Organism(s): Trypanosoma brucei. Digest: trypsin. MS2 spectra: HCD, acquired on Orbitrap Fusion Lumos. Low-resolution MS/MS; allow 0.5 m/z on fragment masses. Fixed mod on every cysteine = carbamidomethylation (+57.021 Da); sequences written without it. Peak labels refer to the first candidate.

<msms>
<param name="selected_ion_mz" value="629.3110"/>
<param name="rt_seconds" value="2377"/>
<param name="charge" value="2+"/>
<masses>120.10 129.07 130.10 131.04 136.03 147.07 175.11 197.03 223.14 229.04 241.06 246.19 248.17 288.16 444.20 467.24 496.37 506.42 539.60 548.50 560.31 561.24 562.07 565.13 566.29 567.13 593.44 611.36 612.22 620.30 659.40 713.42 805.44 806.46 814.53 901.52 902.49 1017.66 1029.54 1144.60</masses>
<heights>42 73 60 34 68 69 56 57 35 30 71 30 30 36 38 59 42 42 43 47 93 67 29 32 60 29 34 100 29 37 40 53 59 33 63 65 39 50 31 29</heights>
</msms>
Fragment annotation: y1 +R = 175.11; y3 +YE = 467.24; y4 +V = 566.29; y5 +F = 713.42; y6 +T = 814.53; y7 +S = 901.52; y8 +Q = 1029.54; y9 +D = 1144.60; b2 +LD = 229.04; b4 +QS = 444.20; parent-18^2 = 620.30; imm(F) = 120.10; imm(Y) = 136.03; y4 isotope = 567.13; y7 isotope = 902.49
What it could be: {"LDQSTFVYER": "confident, 99%"}
PTMs: none
Calculated mass: 1256.6037 Da
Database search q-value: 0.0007
Source protein: Uncharacterized protein (30M24.175, Q586S4)
Order taken from the database: Y8-E9